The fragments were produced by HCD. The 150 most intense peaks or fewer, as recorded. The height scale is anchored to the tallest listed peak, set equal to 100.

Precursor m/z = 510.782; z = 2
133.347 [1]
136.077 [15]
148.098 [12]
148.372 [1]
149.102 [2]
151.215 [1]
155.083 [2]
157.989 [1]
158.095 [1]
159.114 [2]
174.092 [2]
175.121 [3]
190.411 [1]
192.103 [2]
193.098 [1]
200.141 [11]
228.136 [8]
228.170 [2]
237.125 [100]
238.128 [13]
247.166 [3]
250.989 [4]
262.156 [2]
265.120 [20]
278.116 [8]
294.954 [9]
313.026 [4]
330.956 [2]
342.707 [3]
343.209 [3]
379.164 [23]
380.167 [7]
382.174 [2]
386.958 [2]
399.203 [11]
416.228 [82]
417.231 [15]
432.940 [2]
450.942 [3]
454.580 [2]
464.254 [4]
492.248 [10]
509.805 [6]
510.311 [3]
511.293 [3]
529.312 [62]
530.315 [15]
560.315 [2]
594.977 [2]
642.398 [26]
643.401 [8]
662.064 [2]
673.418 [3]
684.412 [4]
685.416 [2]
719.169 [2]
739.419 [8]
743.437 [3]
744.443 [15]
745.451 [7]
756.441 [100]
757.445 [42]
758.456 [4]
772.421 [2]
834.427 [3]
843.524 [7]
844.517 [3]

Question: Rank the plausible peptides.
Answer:
1. TYNILPGSR | secure

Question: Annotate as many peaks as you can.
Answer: [(136.077, "Imm-Y"), (155.083, "int PG"), (158.095, "y1-NH3+"), (175.121, "y1+"), (200.141, "int NI-CO"), (228.136, "int NI"), (237.125, "a2+"), (238.128, "a2+ M+1"), (262.156, "y2+"), (265.120, "b2+"), (278.116, "int YN"), (379.164, "b3+"), (380.167, "b3+ M+1"), (399.203, "y4-NH3+"), (416.228, "y4+"), (417.231, "y4+ M+1"), (464.254, "a4+"), (492.248, "b4+"), (529.312, "y5+"), (530.315, "y5+ M+1"), (642.398, "y6+"), (643.401, "y6+ M+1"), (739.419, "y7-NH3+"), (756.441, "y7+"), (757.445, "y7+ M+1")]

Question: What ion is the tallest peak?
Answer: Identity of m/z 237.125: a2+ - the first 2 residues (TY), charge 1+, minus CO.

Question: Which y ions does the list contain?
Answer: y1, y2, y4, y5, y6 and y7.

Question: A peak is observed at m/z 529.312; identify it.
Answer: m/z 529.312 represents y5+, namely the last 5 residues (LPGSR), charge 1+.

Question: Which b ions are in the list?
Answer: b2, b3 and b4.